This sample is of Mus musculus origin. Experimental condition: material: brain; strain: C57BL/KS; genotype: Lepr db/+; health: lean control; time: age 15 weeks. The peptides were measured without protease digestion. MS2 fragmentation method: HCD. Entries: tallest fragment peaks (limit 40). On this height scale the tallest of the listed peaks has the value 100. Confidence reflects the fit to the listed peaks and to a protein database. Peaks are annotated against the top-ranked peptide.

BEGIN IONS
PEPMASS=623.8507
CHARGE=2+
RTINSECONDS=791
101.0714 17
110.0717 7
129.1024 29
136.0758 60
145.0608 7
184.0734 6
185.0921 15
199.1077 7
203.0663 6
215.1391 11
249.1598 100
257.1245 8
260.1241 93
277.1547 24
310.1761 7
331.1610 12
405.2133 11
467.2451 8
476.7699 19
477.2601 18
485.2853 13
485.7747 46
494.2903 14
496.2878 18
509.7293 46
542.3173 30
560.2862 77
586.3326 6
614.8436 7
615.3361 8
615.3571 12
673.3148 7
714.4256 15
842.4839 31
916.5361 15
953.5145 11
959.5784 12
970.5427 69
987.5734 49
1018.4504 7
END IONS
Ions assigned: {"260.1241": "y3", "331.1610": "y4", "615.3571": "y6", "714.4256": "y7", "842.4839": "y8", "970.5427": "y9", "485.7747": "y9 2+", "542.3173": "y10 2+", "277.1547": "b2", "405.2133": "b3", "916.5361": "b7", "987.5734": "b8", "494.2903": "b8 2+", "586.3326": "b10 2+", "145.0608": "y2-H2O", "953.5145": "y9-NH3", "476.7699": "y9-H2O 2+", "477.2601": "y9-NH3 2+", "485.2853": "b8-H2O 2+", "249.1598": "a2", "959.5784": "a8", "614.8436": "prec-H2O 2+", "615.3361": "prec-NH3 2+", "185.0921": "internal-PS", "257.1245": "internal-QQ", "101.0714": "Q immonium", "136.0758": "Y immonium"}
What it could be:
1. YIQQVRKAPSG (99%)
Mods: none
Formula: C55H91N17O16
Calculated mass: 1245.6830 Da
Precursor mass error: +3.1 ppm
Explained intensity: 75%
Protein match: Cholecystokinin (Cck, P09240)
Position in protein: 65-75
Species: Mus musculus
Precursor neutral mass: 1245.687 Da
Order taken from the database: R6-K7, P9-S10